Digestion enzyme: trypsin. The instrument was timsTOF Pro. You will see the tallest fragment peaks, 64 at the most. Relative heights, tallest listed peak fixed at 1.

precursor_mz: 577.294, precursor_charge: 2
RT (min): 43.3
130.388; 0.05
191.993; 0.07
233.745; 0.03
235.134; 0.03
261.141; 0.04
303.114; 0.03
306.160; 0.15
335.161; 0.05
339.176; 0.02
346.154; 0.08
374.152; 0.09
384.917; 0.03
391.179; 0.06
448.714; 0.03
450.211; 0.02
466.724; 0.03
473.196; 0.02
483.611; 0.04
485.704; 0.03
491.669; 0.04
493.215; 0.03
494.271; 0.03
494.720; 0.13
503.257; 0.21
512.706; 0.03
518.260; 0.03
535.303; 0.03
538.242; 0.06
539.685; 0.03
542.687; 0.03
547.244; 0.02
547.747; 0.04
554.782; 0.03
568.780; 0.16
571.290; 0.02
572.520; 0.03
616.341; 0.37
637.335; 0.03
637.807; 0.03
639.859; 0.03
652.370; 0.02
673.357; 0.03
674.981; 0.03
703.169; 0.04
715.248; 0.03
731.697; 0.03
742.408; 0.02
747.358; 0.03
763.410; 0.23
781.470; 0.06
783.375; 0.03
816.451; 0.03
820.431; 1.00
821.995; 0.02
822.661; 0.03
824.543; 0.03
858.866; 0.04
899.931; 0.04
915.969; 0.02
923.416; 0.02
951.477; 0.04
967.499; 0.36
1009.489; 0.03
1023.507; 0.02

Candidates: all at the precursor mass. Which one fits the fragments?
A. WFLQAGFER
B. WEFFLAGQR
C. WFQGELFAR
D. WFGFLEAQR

Option D. b and y ion matches: 2 for A, 1 for B, 2 for C and 7 for D.

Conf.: high, 99%
Peaks accounted for:
820.43,y7
616.34,y5
967.50,y8
763.41,y6
503.26,y4
568.78,precursor-NH3^2+
306.16,a2
391.18,b3
538.24,b4